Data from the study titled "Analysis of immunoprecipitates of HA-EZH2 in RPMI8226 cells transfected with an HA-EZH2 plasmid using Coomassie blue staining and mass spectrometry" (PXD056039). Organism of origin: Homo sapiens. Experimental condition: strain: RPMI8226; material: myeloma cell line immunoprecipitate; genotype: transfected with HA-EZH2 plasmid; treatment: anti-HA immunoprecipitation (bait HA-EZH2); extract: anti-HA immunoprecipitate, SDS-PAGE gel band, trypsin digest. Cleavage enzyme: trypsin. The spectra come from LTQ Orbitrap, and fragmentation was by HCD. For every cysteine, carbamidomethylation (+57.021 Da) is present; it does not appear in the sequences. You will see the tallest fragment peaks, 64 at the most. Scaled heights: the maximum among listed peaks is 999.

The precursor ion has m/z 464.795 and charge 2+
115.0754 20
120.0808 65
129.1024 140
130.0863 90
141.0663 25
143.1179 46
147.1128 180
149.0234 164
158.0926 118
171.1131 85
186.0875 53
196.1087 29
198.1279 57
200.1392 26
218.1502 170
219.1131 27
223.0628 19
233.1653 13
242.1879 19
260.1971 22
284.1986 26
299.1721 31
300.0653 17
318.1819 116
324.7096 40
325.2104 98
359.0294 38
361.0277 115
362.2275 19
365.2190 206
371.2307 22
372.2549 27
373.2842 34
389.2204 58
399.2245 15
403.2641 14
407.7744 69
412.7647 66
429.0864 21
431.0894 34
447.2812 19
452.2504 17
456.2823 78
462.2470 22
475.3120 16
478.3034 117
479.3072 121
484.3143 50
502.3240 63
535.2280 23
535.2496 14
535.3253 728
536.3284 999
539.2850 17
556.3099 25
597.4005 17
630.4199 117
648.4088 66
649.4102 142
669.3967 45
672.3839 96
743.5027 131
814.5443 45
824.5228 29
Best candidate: NALKELLK (prob. 99%)
Elemental formula: C42H77N11O12; Calculated monoisotopic mass: 927.5753 Da; Share of listed intensity explained: 25%; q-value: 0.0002; Species: Homo sapiens; Measured neutral mass: 927.575 Da; Residues the ladder does not order: none
Identified fragments: 147.1128 y1, 260.1971 y2, 373.2842 y3, 502.3240 y4, 630.4199 y5, 743.5027 y6, 372.2549 y6^2, 814.5443 y7, 407.7744 y7^2, 186.0875 b2, 299.1721 b3, 556.3099 b5, 669.3967 b6, 129.1024 y1-H2O, 130.0863 y1-NH3, 242.1879 y2-H2O, 484.3143 y4-H2O, 539.2850 b5-NH3, 158.0926 a2, 456.2823 precursor-NH3^2, 371.2307 int. LKE